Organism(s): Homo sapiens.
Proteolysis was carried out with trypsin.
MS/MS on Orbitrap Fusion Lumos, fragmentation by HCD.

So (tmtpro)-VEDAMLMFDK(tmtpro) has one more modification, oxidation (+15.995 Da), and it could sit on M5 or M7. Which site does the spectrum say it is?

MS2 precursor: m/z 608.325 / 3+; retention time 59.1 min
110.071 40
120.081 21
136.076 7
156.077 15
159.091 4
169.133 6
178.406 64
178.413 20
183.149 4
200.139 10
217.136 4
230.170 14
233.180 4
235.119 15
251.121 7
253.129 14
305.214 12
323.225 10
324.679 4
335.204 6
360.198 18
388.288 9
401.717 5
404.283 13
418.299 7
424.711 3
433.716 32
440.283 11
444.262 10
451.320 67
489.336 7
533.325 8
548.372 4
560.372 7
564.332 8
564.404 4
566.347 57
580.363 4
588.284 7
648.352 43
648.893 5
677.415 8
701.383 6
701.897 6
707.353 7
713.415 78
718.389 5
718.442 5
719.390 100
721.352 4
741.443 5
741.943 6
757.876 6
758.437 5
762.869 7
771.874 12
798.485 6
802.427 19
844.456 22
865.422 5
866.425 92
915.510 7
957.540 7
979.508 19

A fit to y4 at 844.456, b5 at 866.425 and b6 at 979.508 is obtained with M5 and not with M7. The peptide is (tmtpro)-VEDAM(ox)LMFDK(tmtpro); the site is M5.

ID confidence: high
Annotated peaks: 120.08: imm. F, 305.21: whole tag, 404.28: b1, 451.32: y1, 533.33: b2, 566.35: y2, 648.35: b3, 701.38: b4-18, 713.42: y3, 719.39: b4, 802.43: b5-64, 844.46: y4, 866.43: b5, 915.51: b6-64, 957.54: y5, 979.51: b6